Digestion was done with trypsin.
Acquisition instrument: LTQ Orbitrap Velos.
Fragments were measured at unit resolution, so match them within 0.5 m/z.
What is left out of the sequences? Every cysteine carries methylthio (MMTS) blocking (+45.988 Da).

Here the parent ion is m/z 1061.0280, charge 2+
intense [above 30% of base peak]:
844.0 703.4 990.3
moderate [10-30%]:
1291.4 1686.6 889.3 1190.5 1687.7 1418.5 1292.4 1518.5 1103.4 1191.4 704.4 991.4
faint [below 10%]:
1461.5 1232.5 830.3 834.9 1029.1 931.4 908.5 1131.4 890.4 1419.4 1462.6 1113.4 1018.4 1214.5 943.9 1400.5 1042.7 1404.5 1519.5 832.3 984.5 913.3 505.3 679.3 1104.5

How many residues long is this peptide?
Residue count: 22.

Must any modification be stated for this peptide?
No modifications to list.

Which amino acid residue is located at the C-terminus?
Lysine, written K.

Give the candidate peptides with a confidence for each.
YAAEPAGGLTSLTGEPTGPGFK
Certainty: 99%

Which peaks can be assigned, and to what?
505.3 -> y_5; 703.4 -> y_7; 832.3 -> y_8; 889.3 -> y_9; 990.3 -> y_10; 1103.4 -> y_11; 1190.5 -> y_12; 1291.4 -> y_13; 1404.5 -> y_14; 1461.5 -> y_15; 1518.5 -> y_16; 1686.6 -> y_18; 844.0 -> y_18^2; 908.5 -> y_19^2; 943.9 -> y_20^2; 830.3 -> b_9; 931.4 -> b_10; 1018.4 -> b_11; 1131.4 -> b_12; 1232.5 -> b_13; 1418.5 -> b_15; 834.9 -> y_18-18^2; 913.3 -> b_10-18; 1113.4 -> b_12-18; 1214.5 -> b_13-18; 1400.5 -> b_15-18; 704.4 -> y_7 iso1; 890.4 -> y_9 iso1; 991.4 -> y_10 iso1; 1104.5 -> y_11 iso1; 1191.4 -> y_12 iso1; 1292.4 -> y_13 iso1; 1419.4 -> b_15 iso1; 1462.6 -> y_15 iso1; 1519.5 -> y_16 iso1; 1687.7 -> y_18 iso1

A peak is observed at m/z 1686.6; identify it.
The ion y_18 gives the peak at m/z 1686.6; it corresponds to the last 18 residues (PAGGLTSLTGEPTGPGFK), charge 1+.